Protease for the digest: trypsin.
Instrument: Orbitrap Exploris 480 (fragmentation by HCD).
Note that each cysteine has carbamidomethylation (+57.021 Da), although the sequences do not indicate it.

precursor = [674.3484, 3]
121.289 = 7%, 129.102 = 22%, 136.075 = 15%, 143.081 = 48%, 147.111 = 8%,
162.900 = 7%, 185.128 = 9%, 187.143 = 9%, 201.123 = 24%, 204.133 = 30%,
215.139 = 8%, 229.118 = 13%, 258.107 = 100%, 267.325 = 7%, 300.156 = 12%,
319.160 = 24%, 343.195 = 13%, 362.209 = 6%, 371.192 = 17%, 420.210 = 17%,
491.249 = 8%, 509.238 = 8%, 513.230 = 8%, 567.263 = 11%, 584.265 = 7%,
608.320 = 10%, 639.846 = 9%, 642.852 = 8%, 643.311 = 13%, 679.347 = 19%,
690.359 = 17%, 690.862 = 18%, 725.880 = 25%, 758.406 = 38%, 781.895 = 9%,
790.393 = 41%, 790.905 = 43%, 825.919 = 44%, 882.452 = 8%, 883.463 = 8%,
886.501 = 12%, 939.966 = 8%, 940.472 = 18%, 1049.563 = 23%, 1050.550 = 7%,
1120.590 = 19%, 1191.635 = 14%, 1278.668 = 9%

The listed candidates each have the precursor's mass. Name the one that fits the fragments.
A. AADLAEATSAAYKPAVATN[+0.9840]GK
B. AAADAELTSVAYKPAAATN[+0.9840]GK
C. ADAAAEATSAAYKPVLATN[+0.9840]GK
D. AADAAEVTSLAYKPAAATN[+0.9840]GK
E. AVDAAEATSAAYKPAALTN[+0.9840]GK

Option A, AADLAEATSAAYKPAVATN[+0.9840]GK. Matched b and y ions by option: 21 for A, 11 for B, 7 for C, 9 for D and 4 for E.

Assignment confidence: 90%
Peak identities:
y1: 147.111
y2: 204.133
y3: 319.160
y4: 420.210
y5: 491.249
y8: 758.406
y9: 886.501
y10: 1049.563
y11: 1120.590
y12: 1191.635
y13: 1278.668
y13²⁺: 639.846
y14²⁺: 690.359
y15²⁺: 725.880
y16²⁺: 790.393
y17²⁺: 825.919
y18²⁺: 882.452
y19²⁺: 939.966
b2: 143.081
b3: 258.107
b4: 371.192
y1-H2O: 129.102
y16-NH3²⁺: 781.895
a4: 343.195
internal-LA: 185.128
internal-DL-CO: 201.123
internal-DL: 229.118
internal-ADL: 300.156
immonium Y: 136.075
y14²⁺ 13C: 690.862